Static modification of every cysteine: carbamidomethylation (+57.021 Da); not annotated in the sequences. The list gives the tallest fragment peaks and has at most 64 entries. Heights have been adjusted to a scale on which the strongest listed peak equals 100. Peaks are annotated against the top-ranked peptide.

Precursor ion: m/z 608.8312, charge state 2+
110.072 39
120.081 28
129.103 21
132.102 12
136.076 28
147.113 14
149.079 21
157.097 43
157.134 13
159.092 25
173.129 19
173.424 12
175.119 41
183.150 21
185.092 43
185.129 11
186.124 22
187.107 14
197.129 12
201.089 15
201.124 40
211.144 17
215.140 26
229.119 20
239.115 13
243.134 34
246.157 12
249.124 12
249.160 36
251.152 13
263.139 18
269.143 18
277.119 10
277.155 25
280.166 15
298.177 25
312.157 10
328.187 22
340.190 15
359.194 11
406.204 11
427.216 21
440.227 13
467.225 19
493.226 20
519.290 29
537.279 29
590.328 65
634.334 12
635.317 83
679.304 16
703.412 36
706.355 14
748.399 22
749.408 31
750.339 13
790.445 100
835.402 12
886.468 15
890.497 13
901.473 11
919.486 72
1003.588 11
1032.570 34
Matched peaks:
  175.119 y1
  519.290 y5
  590.328 y6
  703.412 y7
  790.445 y8
  919.486 y9
  1032.570 y10
  185.092 b2
  298.177 b3
  427.216 b4
  901.473 y9-H2O
  280.166 b3-H2O
  157.097 a2
  340.190 int. PLE
  359.194 int. SLAS
Suggested sequence: SPLESLASSAVR [99%]
Formula: C51H89N15O19
Calculated monoisotopic mass: 1215.6459 Da
Precursor mass error: +1.6 ppm
Share of listed intensity explained: 36%
Cleavages seen: 7 of 11
Observed mass: 1215.648 Da
Residues the ladder does not order: S1-P2, S8-V11

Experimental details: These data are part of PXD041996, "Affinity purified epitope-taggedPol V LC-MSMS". Organism(s): Arabidopsis thaliana. RNA polymerase V was affinity purified from an Arabidopsis thaliana T87 cell line stably expressing FLAG-tagged NRPE1 and analysed by LC-MS/MS to confirm its subunit composition, supporting a cryo-EM structure of the Pol V elongation complex bound to KTF1. A single run was acquired. Sample details: strain: T87 cell line; material: cultured cells; genotype: stably expressing 3xFLAG-10xHis-NRPE1 and GFP; extract: anti-FLAG affinity purified Pol V complex; medium: JPL3 medium. Enzyme: trypsin. Data were collected with HCD fragmentation on Q Exactive.